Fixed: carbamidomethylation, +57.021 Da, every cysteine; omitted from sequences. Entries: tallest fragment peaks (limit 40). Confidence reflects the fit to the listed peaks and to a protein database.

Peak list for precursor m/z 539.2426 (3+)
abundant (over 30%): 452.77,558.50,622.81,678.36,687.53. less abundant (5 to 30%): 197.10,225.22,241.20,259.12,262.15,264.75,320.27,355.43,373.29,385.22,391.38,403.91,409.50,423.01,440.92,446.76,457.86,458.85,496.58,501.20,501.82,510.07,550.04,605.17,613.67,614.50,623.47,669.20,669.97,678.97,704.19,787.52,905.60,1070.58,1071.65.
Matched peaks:
- y2, 262.15
- y3, 391.38
- y4^2+, 264.75
- y7^2+, 457.86
- y9^2+, 558.50
- y10^2+, 622.81
- y11^2+, 687.53
- y11^3+, 458.85
- y12^3+, 496.58
- b2-H2O, 225.22
- b4 or y8^2+, 501.20
- b10^2+ or y10-H2O^2+, 613.67
Sequence: EIEENSKEEHESR
Estimated probability: 99%
PTMs: none
Molecular formula: C64H102N20O29
Monoisotopic mass: 1614.7122 Da
Precursor error: -3.8 ppm
Bond coverage: 8 of 12
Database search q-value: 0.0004
From protein: Ciz1 zinc finger protein, isoform A (Ciz1, Q9VT61)
Species: Drosophila melanogaster
Observed mass: 1614.706 Da
Order taken from the database: N5-S6, K7-E9, S12-R13

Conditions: organism=Drosophila melanogaster. Recorded for this sample: strain: S2; material: cells, immunoprecipitated gel band. The enzyme used for digestion was trypsin. Fragment spectra were generated by CID and measured on LTQ Orbitrap Elite. Fragment masses are of low resolution, good to about 0.5 m/z.